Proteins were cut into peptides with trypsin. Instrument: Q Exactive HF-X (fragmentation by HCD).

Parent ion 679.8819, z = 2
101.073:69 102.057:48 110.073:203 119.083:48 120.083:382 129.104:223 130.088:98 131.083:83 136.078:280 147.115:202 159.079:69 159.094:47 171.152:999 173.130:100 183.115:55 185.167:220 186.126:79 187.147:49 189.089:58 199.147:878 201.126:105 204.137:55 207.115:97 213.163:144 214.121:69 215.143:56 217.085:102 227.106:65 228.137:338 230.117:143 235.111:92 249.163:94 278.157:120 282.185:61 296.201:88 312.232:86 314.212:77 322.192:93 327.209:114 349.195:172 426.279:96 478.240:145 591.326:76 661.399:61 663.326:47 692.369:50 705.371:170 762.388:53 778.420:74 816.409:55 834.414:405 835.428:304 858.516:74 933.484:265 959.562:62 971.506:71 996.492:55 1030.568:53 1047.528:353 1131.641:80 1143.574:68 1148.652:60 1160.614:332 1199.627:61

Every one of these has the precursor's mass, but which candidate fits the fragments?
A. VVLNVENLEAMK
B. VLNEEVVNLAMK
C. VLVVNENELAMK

Best fit: A
Matched b and y fragment ions: 13 for A, 5 for B and 9 for C.

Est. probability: 0.99
Peak labels: {"102.057": "imm(E)", "129.104": "y1-H2O", "130.088": "y1-NH3", "147.115": "y1", "171.152": "a2", "185.167": "VL-CO internal", "186.126": "NV-CO internal", "199.147": "b2", "213.163": "VL internal", "214.121": "NV internal", "228.137": "LN internal", "278.157": "y2", "312.232": "b3", "327.209": "VLN internal", "349.195": "y3", "426.279": "b4", "478.240": "y4", "591.326": "y5", "705.371": "y6", "816.409": "y7-H2O", "834.414": "y7", "933.484": "y8", "1047.528": "y9", "1160.614": "y10"}